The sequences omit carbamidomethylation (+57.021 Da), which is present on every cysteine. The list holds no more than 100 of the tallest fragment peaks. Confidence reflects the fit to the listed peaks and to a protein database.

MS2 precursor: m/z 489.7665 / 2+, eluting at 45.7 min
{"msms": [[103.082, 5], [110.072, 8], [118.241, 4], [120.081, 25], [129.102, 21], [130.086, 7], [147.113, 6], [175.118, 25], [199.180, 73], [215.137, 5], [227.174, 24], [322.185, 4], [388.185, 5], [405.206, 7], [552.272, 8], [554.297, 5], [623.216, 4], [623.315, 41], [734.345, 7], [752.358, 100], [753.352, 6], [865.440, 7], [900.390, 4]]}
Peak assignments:
m/z 175.118: y(1)
m/z 405.206: y(3)
m/z 552.272: y(4)
m/z 623.315: y(5)
m/z 752.358: y(6)
m/z 865.440: y(7)
m/z 227.174: b(2)
m/z 388.185: y(3)-NH3
m/z 734.345: y(6)-H2O
m/z 199.180: a(2)
m/z 120.081: F immonium
Best match: LLEAFTER
Reliability: 0.99
PTMs: none
Calculated mass: 977.5182 Da
Error: +0.3 ppm
Explained intensity: 80%
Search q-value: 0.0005
Protein's organism: Homo sapiens
Order not shown by the fragments: T6-E7

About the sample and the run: The sample derives from Homo sapiens. Conditions of this sample: run type: fraction series; material: kidney cortex biopsy, pooled; fraction: gel slice 05. Enzyme used for proteolysis: trypsin. MS instrument: Q Exactive HF.